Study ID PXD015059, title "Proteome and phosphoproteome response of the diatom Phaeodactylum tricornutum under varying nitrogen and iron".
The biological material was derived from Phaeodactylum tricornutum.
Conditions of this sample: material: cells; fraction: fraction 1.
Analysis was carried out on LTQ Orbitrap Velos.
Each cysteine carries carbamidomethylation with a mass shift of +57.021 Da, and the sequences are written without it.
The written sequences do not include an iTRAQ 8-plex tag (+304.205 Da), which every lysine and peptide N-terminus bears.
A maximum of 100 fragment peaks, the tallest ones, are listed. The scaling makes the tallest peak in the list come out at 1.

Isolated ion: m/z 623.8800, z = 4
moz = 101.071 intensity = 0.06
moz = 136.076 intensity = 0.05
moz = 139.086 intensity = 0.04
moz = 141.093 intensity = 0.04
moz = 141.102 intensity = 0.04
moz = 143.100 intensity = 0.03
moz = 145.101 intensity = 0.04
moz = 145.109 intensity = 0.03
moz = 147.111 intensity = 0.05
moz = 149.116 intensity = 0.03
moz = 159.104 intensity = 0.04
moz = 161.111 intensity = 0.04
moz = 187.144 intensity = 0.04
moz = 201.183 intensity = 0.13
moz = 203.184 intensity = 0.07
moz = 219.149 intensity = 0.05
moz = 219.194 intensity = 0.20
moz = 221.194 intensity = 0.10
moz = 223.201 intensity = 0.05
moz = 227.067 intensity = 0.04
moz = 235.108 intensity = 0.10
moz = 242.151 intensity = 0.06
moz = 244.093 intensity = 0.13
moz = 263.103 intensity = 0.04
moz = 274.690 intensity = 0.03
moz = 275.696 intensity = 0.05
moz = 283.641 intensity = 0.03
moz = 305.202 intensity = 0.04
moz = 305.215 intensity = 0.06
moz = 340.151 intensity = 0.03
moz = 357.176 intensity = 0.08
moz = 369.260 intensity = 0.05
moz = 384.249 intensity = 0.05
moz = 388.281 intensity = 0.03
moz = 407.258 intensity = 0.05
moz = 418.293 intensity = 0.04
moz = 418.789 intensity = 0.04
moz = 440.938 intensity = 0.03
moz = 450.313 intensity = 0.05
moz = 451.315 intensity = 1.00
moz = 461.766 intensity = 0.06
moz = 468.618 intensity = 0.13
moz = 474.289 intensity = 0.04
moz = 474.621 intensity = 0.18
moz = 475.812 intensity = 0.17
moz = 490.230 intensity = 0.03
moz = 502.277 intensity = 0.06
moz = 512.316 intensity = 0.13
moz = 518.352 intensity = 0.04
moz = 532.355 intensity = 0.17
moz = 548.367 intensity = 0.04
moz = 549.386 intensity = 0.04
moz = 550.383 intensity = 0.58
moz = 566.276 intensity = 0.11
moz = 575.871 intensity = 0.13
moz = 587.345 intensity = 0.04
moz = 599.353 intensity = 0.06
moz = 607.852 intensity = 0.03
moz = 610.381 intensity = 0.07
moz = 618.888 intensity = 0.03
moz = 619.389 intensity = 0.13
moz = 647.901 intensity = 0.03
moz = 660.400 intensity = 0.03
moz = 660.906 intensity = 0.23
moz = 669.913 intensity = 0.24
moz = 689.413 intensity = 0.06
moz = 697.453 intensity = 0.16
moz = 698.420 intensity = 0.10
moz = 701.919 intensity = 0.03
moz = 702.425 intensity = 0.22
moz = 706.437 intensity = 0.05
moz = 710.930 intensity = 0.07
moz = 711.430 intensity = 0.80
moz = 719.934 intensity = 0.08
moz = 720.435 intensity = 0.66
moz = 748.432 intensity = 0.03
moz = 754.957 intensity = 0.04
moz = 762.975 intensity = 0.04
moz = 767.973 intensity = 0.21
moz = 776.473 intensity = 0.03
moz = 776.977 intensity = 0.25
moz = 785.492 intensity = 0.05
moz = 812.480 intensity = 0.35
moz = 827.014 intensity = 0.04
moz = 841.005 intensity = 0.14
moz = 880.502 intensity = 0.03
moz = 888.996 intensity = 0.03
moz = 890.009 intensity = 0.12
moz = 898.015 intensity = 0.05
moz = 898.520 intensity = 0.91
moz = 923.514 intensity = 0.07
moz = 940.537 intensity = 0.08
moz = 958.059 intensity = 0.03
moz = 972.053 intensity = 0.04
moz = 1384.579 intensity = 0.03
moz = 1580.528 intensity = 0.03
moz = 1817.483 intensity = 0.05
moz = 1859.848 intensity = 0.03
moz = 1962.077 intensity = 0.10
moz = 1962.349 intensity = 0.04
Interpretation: KVNISSTTLQDFVK
ID confidence: firm
Share of listed intensity explained: 66% | Bonds covered: 13 of 13 | Observed mass: 2491.491 Da | Order not shown by the fragments: none
Ions assigned:
mz,ion
451.315,y(1)
550.383,y(2)
275.696,y(2) 2+
697.453,y(3)
812.480,y(4)
940.537,y(5)
369.260,b(1) 2+
418.789,b(2) 2+
475.812,b(3) 2+
532.355,b(4) 2+
575.871,b(5) 2+
619.389,b(6) 2+
669.913,b(7) 2+
720.435,b(8) 2+
776.977,b(9) 2+
841.005,b(10) 2+
898.520,b(11) 2+
972.053,b(12) 2+
923.514,y(5)-NH3
461.766,y(5)-H2O 2+
610.381,b(6)-H2O 2+
660.906,b(7)-H2O 2+
711.430,b(8)-H2O 2+
767.973,b(9)-H2O 2+
890.009,b(11)-NH3 2+
235.108,DF-CO internal
242.151,LQ internal
244.093,QD internal
263.103,DF internal
357.176,LQD internal
490.230,QDFV internal
101.071,Imm-Q
305.215,tag ion